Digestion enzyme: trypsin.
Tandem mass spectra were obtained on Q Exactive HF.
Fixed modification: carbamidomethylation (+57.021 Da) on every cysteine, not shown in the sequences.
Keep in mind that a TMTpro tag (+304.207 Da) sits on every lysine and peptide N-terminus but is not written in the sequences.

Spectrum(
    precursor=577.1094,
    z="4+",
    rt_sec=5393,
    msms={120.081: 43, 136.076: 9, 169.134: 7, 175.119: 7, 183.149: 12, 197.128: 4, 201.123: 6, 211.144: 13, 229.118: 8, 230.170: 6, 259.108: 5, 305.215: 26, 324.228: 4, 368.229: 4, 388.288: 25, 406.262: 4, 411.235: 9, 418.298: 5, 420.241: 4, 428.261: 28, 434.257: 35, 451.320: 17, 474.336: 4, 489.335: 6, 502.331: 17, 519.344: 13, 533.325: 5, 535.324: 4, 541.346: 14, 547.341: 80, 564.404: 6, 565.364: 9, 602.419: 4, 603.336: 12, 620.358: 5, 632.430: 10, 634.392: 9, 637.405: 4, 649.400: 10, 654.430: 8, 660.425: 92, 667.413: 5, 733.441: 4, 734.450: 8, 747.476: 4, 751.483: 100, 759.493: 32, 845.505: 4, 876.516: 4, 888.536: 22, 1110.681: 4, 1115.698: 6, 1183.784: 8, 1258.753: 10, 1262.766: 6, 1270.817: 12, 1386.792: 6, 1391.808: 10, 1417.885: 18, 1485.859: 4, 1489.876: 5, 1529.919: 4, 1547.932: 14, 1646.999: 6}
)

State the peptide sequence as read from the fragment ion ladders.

Taking the precursor at m/z 577.1094 with its charge of 4+, we get a neutral mass of 2304.408 Da.

We read the y series from the C-terminus, starting from water plus a proton (19.018):
y1 175.119: +156.101 = R
y(n) 428.261: +253.142 = a mass that would fit P + R
y(n) 541.346: +113.085 = L/I
y(n) 654.430: +113.084 = L/I
y(n) 751.483: +97.053 = P
y(n) 1183.784: +432.301 = K(+304.21)
y(n) 1270.817: +87.033 = S
y(n) 1417.885: +147.068 = F
From the last y ion to the whole peptide (MH+): 887.53 = a gap (residues unknown)

b ladder as read from the N-terminus, with a proton (1.007) as the base:
b1 434.257: +433.250 = E with the terminal +304.21
b2 547.341: +113.084 = L/I
b3 660.425: +113.084 = L/I
b4 759.493: +99.068 = V
b5 888.536: +129.043 = E

Combined: ELLVEFSKPLL<gap 253.142>R. These steps give only the mass of each gap. I and L are not distinguished.

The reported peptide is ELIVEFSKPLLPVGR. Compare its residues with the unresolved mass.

Gap 253.142 -> PVG (253.143)
Its calculated mass is 2304.407 Da, and the precursor gives 2304.408.

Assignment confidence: secure, 99%
Marked peaks:
immonium F 120.081
internal PV-CO 169.134
y1 175.119
internal PL-CO 183.149
internal PV 197.128
internal VE-CO 201.123
internal PL 211.144
internal VE 229.118
cleaved tag 305.215
internal PLL 324.228
a1 406.262
y4-NH3 411.235
y4 428.261
b1 434.257
a2 519.344
y5 541.346
b2 547.341
a3 632.430
y6-NH3 637.405
internal FSK-H2O 649.400
y6 654.430
b3 660.425
internal FSK 667.413
y7-NH3 734.450
y7 751.483
b4 759.493
b5 888.536
y8 1183.784
y9 1270.817
y10 1417.885